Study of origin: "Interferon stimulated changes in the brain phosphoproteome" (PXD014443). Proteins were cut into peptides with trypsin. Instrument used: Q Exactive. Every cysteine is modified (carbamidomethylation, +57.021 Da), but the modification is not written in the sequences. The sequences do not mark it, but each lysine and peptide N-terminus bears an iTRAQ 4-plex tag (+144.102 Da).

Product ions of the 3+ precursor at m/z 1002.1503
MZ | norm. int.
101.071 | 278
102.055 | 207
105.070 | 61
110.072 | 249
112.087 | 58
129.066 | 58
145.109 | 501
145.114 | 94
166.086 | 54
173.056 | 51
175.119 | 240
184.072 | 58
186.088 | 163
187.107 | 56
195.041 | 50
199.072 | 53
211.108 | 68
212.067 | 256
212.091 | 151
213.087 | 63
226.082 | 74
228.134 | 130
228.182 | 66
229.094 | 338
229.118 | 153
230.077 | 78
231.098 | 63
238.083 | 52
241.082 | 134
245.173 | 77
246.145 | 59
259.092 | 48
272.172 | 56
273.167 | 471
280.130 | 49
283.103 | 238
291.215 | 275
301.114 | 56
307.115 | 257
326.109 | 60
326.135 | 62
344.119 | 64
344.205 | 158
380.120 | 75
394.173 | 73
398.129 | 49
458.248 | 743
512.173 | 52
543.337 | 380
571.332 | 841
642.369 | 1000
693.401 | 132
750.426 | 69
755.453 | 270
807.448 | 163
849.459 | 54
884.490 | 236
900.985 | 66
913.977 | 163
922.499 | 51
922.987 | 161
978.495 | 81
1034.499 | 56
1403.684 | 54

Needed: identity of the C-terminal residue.
L/I = leucine or isoleucine.

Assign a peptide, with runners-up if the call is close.
QANLALEQTKNNTEEEEDGQNNNL, high

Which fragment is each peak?
642.369: b5, 571.332: b4, 458.248: b3, 145.109: cleaved tag, 273.167: b1, 543.337: a4, 229.094: int. NN, 101.071: imm Q, 755.453: b6, 884.490: b7, 102.055: imm E, 807.448: b12++, 186.088: int. AN, 913.977: b14-NH3++, 344.205: b2, 229.118: y2-NH3, 241.082: int. EE-H2O, 693.401: b10++, 228.134: y2-H2O, 978.495: b15-NH3++, 245.173: a1, 750.426: b11++, 213.087: int. TE-H2O, 231.098: int. TE, 246.145: y2, 301.114: int. DGQ, 849.459: b13-NH3++, 922.499: b14++, 173.056: int. DG, 259.092: int. EE

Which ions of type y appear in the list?
y2.